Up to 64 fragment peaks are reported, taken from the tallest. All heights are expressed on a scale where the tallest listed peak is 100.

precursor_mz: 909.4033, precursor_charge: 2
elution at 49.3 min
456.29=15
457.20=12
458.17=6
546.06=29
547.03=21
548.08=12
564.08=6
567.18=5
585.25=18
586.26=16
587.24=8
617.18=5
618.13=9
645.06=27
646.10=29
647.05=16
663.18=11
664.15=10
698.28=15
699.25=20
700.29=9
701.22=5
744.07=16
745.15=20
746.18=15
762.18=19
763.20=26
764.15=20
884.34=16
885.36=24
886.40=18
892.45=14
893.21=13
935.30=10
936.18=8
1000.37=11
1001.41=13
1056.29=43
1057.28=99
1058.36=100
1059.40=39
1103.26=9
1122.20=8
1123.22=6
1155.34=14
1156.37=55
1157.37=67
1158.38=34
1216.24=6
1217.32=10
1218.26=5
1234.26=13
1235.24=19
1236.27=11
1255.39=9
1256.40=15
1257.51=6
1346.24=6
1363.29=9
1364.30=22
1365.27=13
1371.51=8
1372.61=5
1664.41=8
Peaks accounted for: 1056.29 is y9+, 546.06 is b5-H2O+, 645.06 is b6-H2O+, 762.18 is b7+, 585.25 is y5+, 744.07 is b7-H2O+, 884.34 is y7+, 456.29 is y4+, 698.28 is y6+, 1155.34 is y10+, 663.18 is b6+, 564.08 is b5+, 567.18 is y5-H2O+
Candidate: EGDFDVVGDWLESNVH, probability 90%
Chemical formula: C80H112N20O29
Error: +0.9 ppm
Explained intensity: 20%
Bond coverage: 7 of 15

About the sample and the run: Organisms in this study: Halobacterium salinarum and Homo sapiens. Conditions of this sample: strain: NRC-1; material: gas vesicle-depleted cell lysate; medium: complex Halobacterium medium with trace metals (CM+). Cleavage enzyme: trypsin. The spectra come from LTQ Orbitrap, and fragmentation was by CID. Fragment m/z values are accurate only to about 0.5.